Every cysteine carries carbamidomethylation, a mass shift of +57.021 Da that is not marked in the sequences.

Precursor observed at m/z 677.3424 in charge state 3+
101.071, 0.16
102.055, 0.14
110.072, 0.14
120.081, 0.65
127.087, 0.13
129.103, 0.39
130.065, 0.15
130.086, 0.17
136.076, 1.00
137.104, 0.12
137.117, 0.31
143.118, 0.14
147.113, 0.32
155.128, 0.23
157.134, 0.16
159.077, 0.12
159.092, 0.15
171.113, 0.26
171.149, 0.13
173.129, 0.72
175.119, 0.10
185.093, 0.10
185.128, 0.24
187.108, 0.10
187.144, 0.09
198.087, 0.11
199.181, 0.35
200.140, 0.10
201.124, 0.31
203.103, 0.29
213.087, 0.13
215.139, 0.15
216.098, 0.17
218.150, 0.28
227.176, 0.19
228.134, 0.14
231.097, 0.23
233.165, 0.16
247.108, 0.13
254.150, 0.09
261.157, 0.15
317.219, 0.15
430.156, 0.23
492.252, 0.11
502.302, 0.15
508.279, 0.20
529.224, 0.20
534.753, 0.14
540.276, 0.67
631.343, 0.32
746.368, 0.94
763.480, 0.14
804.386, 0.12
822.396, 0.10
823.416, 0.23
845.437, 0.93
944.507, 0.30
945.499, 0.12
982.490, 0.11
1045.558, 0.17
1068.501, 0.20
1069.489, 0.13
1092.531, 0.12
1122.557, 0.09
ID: LGTSTFSQYTVVDENAVAK, high
PTMs: none; Backbone bonds with an ion: 11 of 18; Source protein: All-trans-retinol dehydrogenase [NAD(+)] ADH1B (ADH1B, P00325); Protein positions: 142-160; Protein's organism: Homo sapiens; Measured neutral mass: 2029.005 Da
Peak labels:
147.113,y1
218.150,y2
317.219,y3
502.302,y5
631.343,y6
746.368,y7
845.437,y8
944.507,y9
1045.558,y10
171.113,b2
822.396,b8
129.103,y1-H2O
130.086,y1-NH3
200.140,y2-H2O
201.124,y2-NH3
254.150,b3-H2O
804.386,b8-H2O
1068.501,b10-H2O
1069.489,b10-NH3
143.118,a2
159.077,int. GT
198.087,int. SQ-H2O
216.098,int. SQ
430.156,int. DENA
101.071,imm. Q
102.055,imm. E
120.081,imm. F
136.076,imm. Y

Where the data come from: Sample source (organism): Homo sapiens. Recorded for this sample: material: formalin-fixed paraffin-embedded tumor tissue; clinical group: diffuse large B-cell lymphoma; mixed: patient tumor and super-SILAC cell line standard; extract: tryptic peptides, strong anion exchange fractionation. The fragments were produced by HCD.